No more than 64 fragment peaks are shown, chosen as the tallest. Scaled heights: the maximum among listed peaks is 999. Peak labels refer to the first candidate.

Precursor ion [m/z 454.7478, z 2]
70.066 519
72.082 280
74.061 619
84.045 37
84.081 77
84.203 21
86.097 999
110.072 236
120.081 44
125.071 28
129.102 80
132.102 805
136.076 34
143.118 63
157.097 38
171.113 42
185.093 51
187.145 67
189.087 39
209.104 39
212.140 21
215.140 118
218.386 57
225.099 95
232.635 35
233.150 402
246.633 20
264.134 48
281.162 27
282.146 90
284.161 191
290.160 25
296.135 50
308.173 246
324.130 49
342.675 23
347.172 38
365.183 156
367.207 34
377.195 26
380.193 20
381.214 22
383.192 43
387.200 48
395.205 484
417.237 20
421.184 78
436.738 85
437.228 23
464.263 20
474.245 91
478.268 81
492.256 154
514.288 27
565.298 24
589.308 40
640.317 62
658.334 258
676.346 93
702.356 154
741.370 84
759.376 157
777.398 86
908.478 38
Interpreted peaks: 132.102 y1 +L, 233.150 y2 +T, 417.237 y4 +PS, 514.288 y5 +P, 171.113 b2 +VA, 308.173 b3 +H, 395.205 b4 +S, 492.256 b5 +P, 246.633 b5++, 589.308 b6 +P, 676.346 b7 +S, 777.398 b8 +T, 215.140 y2-H2O, 290.160 b3-H2O, 377.195 b4-H2O, 474.245 b5-H2O, 658.334 b7-H2O, 759.376 b8-H2O, 380.193 b8-H2O++, 143.118 a2, 464.263 a5, 157.097 int SP-CO, 185.093 int SP, 189.087 int ST, 209.104 int AH, 225.099 int HS, 264.134 int SPP-H2O, 282.146 int SPP, 296.135 int AHS, 383.192 int PPST, 70.066 P immonium, 72.082 V immonium, 74.061 T immonium, 86.097 L/I immonium, 110.072 H immonium
Possible sequences:
  VAHSPPSTL (prob. 0.99)
Modified residues: none
Calculated mass: 907.4763 Da
Precursor mass error: +5.2 ppm
Intensity explained: 79%

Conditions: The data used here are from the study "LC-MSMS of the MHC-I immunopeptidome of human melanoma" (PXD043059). The sample comes from Homo sapiens. The sample: extract: MHC class I immunoprecipitated peptides. Proteolytic digestion was not part of the sample preparation. Instrument: orbitrap.